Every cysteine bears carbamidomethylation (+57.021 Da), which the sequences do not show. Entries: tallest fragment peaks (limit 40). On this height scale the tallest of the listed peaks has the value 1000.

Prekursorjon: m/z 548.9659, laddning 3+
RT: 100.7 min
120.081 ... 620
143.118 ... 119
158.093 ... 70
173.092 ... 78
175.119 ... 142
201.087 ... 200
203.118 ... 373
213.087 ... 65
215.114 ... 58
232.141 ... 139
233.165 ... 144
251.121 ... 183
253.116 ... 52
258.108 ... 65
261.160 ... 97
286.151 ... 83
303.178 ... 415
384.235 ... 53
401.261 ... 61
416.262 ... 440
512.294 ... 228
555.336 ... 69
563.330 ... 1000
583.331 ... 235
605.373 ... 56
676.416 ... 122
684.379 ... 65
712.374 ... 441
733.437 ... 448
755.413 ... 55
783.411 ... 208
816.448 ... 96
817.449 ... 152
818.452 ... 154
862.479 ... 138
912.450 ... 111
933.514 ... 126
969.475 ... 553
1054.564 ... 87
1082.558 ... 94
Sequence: RLNQAEAEGIFLAGR
Confidence in the match: 0.99
PTMs: none
Chemical formula: C71H117N23O22
Monoisotopic mass: 1643.8744 Da
Bonds covered: 12 of 14
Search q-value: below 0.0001
Observed mass: 1643.876 Da
Annotation: y1 = 175.119 | y2 = 232.141 | y3 = 303.178 | y4 = 416.262 | y5 = 563.330 | y6 = 676.416 | y7 = 733.437 | y8 = 862.479 | y9 = 933.514 | b3 = 384.235 | b4 = 512.294 | b5 = 583.331 | b6 = 712.374 | b7 = 783.411 | b8 = 912.450 | b9 = 969.475 | b10 = 1082.558 | y1-NH3 = 158.093 | y2-NH3 = 215.114 | y3-NH3 = 286.151 | a5 = 555.336 | a6 = 684.379 | a7 = 755.413 | a10 = 1054.564 | internal-AE-CO = 173.092 | internal-AE = 201.087 | internal-IF-CO = 233.165 | internal-AEG = 258.108 | internal-IF = 261.160 | immonium F = 120.081

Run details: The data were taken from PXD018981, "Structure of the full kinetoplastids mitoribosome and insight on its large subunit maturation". Organisms in this study: Leishmania tarentolae and Trypanosoma cruzi cruzi. Digestion protease: trypsin. Instrument | Q Exactive.